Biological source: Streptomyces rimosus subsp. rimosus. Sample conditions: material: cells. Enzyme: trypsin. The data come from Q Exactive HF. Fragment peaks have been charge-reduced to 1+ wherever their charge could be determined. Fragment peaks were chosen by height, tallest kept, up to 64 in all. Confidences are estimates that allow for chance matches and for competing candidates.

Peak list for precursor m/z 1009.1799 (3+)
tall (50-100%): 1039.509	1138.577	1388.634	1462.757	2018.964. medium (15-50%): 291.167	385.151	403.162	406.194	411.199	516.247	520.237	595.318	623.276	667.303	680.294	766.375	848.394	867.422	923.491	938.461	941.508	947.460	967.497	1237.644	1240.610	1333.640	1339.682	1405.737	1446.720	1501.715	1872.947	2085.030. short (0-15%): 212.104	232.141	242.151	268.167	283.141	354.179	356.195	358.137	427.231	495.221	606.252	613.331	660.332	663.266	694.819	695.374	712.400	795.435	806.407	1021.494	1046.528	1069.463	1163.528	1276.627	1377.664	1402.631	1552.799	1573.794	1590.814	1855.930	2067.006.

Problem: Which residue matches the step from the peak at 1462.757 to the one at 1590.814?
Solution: The residue mass of glutamine (Q) is 128.059, which matches the gap of 128.057.

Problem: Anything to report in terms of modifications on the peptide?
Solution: Yes - deamidation on N27.

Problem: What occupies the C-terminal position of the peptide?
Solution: That is lysine (K).

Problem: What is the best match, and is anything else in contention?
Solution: {"IQNASVVTQPDPNAQGPAVVTATVFNN(deam)GSK": "confident"}

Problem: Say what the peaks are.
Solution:
291.17 y3
406.19 y4
520.24 y5
667.30 y6
766.38 y7
867.42 y8
938.46 y9
1039.51 y10
1138.58 y11
1237.64 y12
1405.74 y14
1462.76 y15
1590.81 y16
1872.95 y19
2085.03 y21
242.15 b2
356.20 b3
427.23 b4
613.33 b6
712.40 b7
941.51 b9
1021.49 y10-H2O
1573.79 y16-NH3
1855.93 y19-NH3
2067.01 y21-H2O
595.32 b6-H2O
695.37 b7-NH3
795.44 b8-H2O
923.49 b9-H2O
212.10 internal-PN
268.17 internal-PAV
283.14 internal-PNA
354.18 internal-AQGP
411.20 internal-PNAQ
495.22 internal-PDPNA
623.28 internal-PDPNAQ

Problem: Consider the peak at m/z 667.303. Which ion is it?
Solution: For m/z 667.303, the assignment is y6: the last 6 residues (FNNGSK), charge 1+.

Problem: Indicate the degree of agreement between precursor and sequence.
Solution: Calculation gives m/z 1009.1790, hence an error of +0.9 ppm.

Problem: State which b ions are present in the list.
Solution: b2, b3, b4, b6, b7 and b9.

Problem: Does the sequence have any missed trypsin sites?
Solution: There are none.